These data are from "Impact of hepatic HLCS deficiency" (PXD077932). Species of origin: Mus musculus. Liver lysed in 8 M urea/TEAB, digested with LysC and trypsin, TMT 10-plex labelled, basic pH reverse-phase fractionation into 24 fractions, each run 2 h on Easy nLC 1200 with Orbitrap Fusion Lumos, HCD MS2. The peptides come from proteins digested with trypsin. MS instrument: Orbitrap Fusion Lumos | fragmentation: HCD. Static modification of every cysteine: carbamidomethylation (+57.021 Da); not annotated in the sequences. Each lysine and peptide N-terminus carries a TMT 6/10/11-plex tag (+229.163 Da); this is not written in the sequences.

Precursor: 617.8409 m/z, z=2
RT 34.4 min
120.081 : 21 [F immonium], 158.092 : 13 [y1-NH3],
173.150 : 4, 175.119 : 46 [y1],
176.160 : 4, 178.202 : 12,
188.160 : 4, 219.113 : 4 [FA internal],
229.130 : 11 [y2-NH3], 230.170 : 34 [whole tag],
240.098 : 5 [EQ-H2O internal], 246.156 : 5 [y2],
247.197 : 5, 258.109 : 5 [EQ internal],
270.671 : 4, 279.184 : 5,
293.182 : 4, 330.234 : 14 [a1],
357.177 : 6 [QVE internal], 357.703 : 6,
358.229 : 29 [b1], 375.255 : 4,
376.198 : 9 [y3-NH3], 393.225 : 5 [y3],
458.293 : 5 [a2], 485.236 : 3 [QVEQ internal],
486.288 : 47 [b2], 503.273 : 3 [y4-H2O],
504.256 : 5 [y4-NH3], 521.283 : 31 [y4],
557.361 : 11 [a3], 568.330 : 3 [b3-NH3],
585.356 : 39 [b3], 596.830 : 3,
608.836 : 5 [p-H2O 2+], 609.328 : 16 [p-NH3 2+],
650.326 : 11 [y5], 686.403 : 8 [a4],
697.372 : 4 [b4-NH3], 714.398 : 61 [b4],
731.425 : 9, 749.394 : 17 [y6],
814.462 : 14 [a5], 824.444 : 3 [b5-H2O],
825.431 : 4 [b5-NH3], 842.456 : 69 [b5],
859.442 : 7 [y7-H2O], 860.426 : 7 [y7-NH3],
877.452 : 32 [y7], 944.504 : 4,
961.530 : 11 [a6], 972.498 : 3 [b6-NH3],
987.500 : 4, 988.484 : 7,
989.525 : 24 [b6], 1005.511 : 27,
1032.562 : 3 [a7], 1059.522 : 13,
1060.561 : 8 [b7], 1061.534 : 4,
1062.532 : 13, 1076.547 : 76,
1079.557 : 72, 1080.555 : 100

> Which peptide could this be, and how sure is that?
1) QQVEQFAR: firm, 99%